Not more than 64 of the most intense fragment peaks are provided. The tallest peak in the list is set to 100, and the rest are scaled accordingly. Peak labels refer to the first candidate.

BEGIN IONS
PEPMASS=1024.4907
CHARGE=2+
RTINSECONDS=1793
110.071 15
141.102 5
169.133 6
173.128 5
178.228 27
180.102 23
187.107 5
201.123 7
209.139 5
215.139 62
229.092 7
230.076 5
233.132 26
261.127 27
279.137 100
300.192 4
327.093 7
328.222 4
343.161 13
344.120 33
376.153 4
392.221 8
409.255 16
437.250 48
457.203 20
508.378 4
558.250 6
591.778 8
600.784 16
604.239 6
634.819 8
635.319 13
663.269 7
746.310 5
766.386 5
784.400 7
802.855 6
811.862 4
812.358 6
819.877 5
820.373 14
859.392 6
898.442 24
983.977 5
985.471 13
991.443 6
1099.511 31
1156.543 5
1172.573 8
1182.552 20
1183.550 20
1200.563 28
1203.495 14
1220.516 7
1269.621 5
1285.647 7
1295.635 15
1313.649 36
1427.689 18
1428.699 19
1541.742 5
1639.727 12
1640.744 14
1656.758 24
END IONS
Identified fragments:
- 279.137: y2 +M[Oxidation]L
- 392.221: y3 +I
- 201.123: b2 +SI
- 300.192: b3 +V
- 437.250: b4 +H
- 784.400: b7 +PSY
- 898.442: b8 +N
- 985.471: b9 +S
- 1099.511: b10 +N
- 1200.563: b11 +T
- 600.784: b11++
- 1313.649: b12 +L
- 1427.689: b13 +N
- 1541.742: b14 +N
- 1656.758: b15 +D
- 215.139: y2-CH4SO
- 261.127: y2-H2O
- 328.222: y3-CH4SO
- 766.386: b7-H2O
- 1182.552: b11-H2O
- 591.778: b11-H2O++
- 1295.635: b12-H2O
- 1639.727: b15-NH3
- 819.877: b15-H2O++
- 820.373: b15-NH3++
- 173.128: a2
- 409.255: a4
- 1172.573: a11
- 1285.647: a12
- 229.092: NN internal
- 230.076: ND internal
- 343.161: NDI internal
- 344.120: NND internal
- 376.153: DIM[Oxidation] internal
- 457.203: LNND internal
- 663.269: PSYNSN internal
- 110.071: imm(H)
- 1183.550: b11-H2O iso1
- 1428.699: b13 iso1
- 1640.744: b15-NH3 iso1
Candidates:
#1 SIVHPSYNSNTLNNDIM[Oxidation]L (0.99)
Monoisotopic mass: 2046.9681 Da | Error: -0.6 ppm | Share of listed intensity explained: 78% | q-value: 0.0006 | Protein: Serine protease 1 (PRSS1, P00760) | Protein positions: 93-110 | Measured neutral mass: 2046.967 Da

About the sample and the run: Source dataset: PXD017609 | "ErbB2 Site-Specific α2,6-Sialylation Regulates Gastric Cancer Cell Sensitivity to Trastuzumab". The sample was sourced from Homo sapiens. Experimental condition: material: ErbB2 immunoprecipitate, gel band. The enzyme used for digestion was trypsin. Fragmentation was carried out by HCD, with Orbitrap Fusion as the instrument.